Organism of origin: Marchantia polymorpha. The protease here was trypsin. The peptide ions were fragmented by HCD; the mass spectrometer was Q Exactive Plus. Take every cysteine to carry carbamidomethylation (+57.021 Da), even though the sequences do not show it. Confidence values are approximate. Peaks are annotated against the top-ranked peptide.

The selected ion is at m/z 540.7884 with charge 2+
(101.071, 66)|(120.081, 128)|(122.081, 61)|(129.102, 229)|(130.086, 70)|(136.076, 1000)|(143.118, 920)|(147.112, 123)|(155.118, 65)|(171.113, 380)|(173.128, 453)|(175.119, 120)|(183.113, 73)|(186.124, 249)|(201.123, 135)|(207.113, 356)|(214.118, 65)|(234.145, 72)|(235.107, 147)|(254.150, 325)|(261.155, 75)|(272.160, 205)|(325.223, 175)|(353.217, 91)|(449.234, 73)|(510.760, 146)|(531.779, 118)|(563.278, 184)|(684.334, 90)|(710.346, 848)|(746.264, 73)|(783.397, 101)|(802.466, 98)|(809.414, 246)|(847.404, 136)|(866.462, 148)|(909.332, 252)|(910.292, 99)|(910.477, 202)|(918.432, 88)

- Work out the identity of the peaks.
  120.08 [imm(F)], 129.10 [y1-H2O], 130.09 [y1-NH3], 143.12 [a2], 147.11 [y1], 171.11 [b2], 173.13 [int TV-CO], 183.11 [int TV-H2O], 201.12 [int TV], 234.15 [y2], 254.15 [b3-H2O], 272.16 [b3], 353.22 [b4-H2O], 449.23 [y4], 531.78 [p-H2O++], 563.28 [y5], 710.35 [y6], 809.41 [y7]

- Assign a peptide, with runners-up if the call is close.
  GLTVFNNTSK - 99%

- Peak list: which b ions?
  b2 and b3.

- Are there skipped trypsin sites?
  Missed cleavages: none.